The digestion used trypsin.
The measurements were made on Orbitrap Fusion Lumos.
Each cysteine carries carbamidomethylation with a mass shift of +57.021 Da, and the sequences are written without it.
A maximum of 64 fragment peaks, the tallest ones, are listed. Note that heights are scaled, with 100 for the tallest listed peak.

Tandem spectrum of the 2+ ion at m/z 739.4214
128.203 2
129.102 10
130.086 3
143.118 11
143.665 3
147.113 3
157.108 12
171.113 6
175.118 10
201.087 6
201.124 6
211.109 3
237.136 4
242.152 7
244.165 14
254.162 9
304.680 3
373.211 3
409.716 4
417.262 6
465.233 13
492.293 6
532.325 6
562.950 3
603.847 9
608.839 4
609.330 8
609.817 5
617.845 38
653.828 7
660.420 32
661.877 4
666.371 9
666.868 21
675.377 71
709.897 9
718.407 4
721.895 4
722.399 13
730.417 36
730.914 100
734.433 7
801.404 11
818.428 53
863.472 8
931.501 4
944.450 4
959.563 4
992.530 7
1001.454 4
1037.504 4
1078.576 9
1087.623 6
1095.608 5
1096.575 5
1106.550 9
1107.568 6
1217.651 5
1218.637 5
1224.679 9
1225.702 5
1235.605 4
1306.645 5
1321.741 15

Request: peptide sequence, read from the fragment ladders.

The precursor ion (m/z 739.4214, charge 2+) has a neutral mass of 1476.828 Da.

y ions: C-terminus first, starting mass water plus a proton (19.018):
y1 147.113: +128.095 = K
y2 244.165: +97.052 = P
y 660.420: +416.255 = unidentified residues
y 959.563: +299.143 = unidentified residues
y 1087.623: +128.060 = Q
y 1224.679: +137.056 = H
y 1321.741: +97.062 = P
From: last y ion; to: whole peptide (MH+); difference: 156.09 = R

Reading from the N-terminal end, the b series starts at a proton (1.007):
b2 254.162: +253.155 = a gap that fits P + R (order open)
b 818.428: +564.266 = unidentified residues
b 931.501: +113.073 = L/I
b 1078.576: +147.075 = F
Last b -> MH+ - H2O (whole peptide): 381.25 = unidentified residues

Joining the ladders at b 1078.576 and y 244.165: 156.10 = R

From these steps alone: RPHQ[gap 299.143]LFRPK. L stands for leucine or isoleucine, which have the same mass.

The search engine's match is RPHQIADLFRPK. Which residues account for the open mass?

299.143: IAD, 299.148 by calculation
Peptide mass: 1476.831 Da (calculated).

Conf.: 99%
What each peak is:
mz,ion
147.113,y_1
244.165,y_2
660.420,y_5
959.563,y_8
1087.623,y_9
1224.679,y_10
1321.741,y_11
254.162,b_2
818.428,b_7
409.716,b_7++
931.501,b_8
1078.576,b_9
617.845,b_10++
666.371,b_11++
129.102,y_1-H2O
130.086,y_1-NH3
603.847,y_10-H2O++
237.136,b_2-NH3
373.211,b_3-H2O
801.404,b_7-NH3
1217.651,b_10-NH3
608.839,b_10-H2O++
609.330,b_10-NH3++
730.417,precursor-H2O++
730.914,precursor-NH3++
242.152,internal-QI
417.262,internal-LFR